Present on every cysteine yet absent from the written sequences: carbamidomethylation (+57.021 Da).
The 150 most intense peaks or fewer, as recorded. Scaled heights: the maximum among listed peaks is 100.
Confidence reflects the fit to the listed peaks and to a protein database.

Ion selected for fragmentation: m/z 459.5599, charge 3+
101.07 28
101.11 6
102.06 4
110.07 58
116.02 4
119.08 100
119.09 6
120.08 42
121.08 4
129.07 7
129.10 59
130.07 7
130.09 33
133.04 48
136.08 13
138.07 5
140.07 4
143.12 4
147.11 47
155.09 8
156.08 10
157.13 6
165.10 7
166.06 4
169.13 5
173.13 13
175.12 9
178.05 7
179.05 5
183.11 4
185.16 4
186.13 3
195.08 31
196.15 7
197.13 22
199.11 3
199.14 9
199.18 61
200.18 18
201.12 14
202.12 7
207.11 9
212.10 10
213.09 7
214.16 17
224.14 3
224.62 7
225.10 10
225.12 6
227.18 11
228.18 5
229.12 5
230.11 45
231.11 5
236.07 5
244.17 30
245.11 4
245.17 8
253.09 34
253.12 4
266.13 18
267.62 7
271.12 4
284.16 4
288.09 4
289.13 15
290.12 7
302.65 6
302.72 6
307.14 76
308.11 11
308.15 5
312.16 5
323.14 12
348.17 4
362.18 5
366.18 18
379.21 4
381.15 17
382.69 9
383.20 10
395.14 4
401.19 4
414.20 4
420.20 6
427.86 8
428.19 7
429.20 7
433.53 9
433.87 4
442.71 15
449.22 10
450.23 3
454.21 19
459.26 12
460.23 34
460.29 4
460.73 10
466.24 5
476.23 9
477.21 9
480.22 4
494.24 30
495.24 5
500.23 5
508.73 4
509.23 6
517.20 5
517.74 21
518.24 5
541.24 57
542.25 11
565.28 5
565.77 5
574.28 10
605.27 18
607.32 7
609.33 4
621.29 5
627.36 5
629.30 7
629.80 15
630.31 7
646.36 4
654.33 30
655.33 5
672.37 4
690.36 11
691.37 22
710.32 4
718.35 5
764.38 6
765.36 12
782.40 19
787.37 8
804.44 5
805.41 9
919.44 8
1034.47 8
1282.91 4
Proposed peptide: TQIDHQISFCK (confidence 0.99)
Modified residues: only the fixed ones | Elemental formula: C59H93N17O19S | Calculated mass: 1375.6554 Da | Explained intensity: 46% | Bond coverage: 8 of 10 | Taxon: Caenorhabditis elegans | Precursor neutral mass: 1375.658 Da | Stretches of unproven order: T1-Q2, H5-Q6
Fragment annotation: 147.11 [y1], 307.14 [y2], 454.21 [y3], 541.24 [y4], 271.12 [y4^2], 654.33 [y5], 919.44 [y7], 1034.47 [y8], 517.74 [y8^2], 574.28 [y9^2], 230.11 [b2], 362.18 [b6^2], 129.10 [y1-H2O], 130.09 [y1-NH3], 289.13 [y2-H2O], 290.12 [y2-NH3], 764.38 [y6-H2O], 765.36 [y6-NH3], 382.69 [y6-H2O^2], 508.73 [y8-H2O^2], 565.28 [y9-H2O^2], 565.77 [y9-NH3^2], 629.30 [y10-H2O^2], 629.80 [y10-NH3^2], 212.10 [b2-H2O], 213.09 [b2-NH3], 202.12 [a2], 366.18 [int. IDH], 379.21 [int. HQI], 381.15 [int. DHQ], 395.14 [int. SFC], 466.24 [int. HQIS], 494.24 [int. QIDH], 101.07 [imm Q], 101.11 [imm K], 110.07 [imm H], 120.08 [imm F], 133.04 [imm C(cam)], 121.08 [imm F isotope], 308.15 [y2 isotope], 495.24 [int. QIDH isotope], 518.24 [y8^2 isotope], 542.25 [y4 isotope], 630.31 [y10-NH3^2 isotope], 655.33 [y5 isotope]

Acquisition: Species listed for the study: Caenorhabditis elegans and Homo sapiens. Enzyme: trypsin. MS instrument: Q Exactive HF | fragmentation: HCD.